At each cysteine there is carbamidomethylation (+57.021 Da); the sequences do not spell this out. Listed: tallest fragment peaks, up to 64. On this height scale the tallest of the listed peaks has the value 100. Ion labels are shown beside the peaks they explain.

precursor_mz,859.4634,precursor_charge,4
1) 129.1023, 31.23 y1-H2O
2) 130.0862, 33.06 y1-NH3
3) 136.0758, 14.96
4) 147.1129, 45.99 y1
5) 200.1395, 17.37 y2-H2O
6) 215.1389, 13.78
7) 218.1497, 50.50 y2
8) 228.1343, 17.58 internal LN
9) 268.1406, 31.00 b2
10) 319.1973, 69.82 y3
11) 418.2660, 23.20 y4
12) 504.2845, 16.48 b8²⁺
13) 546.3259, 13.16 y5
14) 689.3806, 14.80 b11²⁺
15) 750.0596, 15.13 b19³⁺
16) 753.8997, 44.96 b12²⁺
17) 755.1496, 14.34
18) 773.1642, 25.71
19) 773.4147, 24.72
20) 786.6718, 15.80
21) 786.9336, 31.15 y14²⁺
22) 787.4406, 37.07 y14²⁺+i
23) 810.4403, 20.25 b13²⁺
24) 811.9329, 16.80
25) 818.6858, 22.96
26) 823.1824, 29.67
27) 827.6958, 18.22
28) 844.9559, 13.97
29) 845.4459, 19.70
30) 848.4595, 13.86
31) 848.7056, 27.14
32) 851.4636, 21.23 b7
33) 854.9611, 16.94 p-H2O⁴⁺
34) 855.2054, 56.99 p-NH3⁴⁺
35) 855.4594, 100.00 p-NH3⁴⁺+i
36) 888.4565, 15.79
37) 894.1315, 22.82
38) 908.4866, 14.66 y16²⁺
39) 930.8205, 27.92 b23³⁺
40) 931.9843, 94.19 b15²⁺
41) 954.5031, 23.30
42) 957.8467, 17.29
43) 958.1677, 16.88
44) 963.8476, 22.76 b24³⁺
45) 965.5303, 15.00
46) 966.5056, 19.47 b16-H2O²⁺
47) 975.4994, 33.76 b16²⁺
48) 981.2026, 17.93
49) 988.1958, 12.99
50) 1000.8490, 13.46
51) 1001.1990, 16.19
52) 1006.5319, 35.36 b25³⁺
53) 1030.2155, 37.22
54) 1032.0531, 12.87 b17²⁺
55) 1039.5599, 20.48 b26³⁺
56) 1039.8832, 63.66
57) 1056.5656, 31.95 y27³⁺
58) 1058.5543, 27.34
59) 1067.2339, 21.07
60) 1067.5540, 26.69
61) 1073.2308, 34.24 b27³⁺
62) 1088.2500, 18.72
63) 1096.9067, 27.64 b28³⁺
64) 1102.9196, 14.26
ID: [Gln->pyro-Glu]-QRVELLERELQELQDSLNAEREKVQVTAK - confident, 99%
PTMs: cyclisation to pyroglutamate on the N-terminus
Elemental formula: C146H248N44O51
Error: +2.3 ppm
Protein's organism: Homo sapiens
Neutral mass: 3433.824 Da
Stretches of unproven order: Q1-R2, V3-E7, E9-Q11, Q14-D15, N18-A19, E20-K23

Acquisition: Source species: Homo sapiens. Enzymatic digestion was performed using trypsin. The experiment used HCD for fragmentation.